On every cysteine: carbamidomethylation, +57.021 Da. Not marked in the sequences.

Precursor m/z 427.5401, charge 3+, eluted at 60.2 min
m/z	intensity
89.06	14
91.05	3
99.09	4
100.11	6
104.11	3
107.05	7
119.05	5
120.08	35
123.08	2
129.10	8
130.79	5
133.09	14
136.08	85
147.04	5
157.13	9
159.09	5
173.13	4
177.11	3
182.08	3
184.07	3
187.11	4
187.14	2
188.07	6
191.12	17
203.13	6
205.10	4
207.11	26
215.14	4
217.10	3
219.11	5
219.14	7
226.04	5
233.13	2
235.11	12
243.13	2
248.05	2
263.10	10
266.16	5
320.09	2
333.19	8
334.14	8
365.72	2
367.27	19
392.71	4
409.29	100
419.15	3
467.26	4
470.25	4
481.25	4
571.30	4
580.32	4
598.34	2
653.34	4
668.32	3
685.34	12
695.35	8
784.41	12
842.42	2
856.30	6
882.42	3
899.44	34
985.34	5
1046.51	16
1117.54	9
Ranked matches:
  YAFDVNTHKW | 0.99
Mods: none
Calculated mass: 1279.5986 Da
Explained intensity: 52%
Cleavages seen: 9 of 9
Species: Homo sapiens
Observed mass: 1279.598 Da
Order not shown by the fragments: none
Fragment ions: y1 = 205.10; y2 = 333.19; y3 = 470.25; y4 = 571.30; y5 = 685.34; y6 = 784.41; y6^2+ = 392.71; y7 = 899.44; y8 = 1046.51; y9 = 1117.54; b2 = 235.11; y5-NH3 = 668.32; y7-NH3 = 882.42; b2-H2O = 217.10; a2 = 207.11; internal AF-CO = 191.12; internal AF = 219.11; internal FD = 263.10; internal HK = 266.16; internal AFD = 334.14; internal NTHK = 481.25; imm F = 120.08; imm Y = 136.08; imm W = 159.09

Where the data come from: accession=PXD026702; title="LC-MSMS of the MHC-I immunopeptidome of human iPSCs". Source organism: Homo sapiens. Experimental condition: strain: Fibro-iPSC; material: cells; treatment: interferon gamma; dose: 40 ng/mL; time: 72 hours; extract: MHC class I immunoprecipitation (W6/32). No digest: the peptides were measured without adding a protease. Recorded on Q Exactive HF.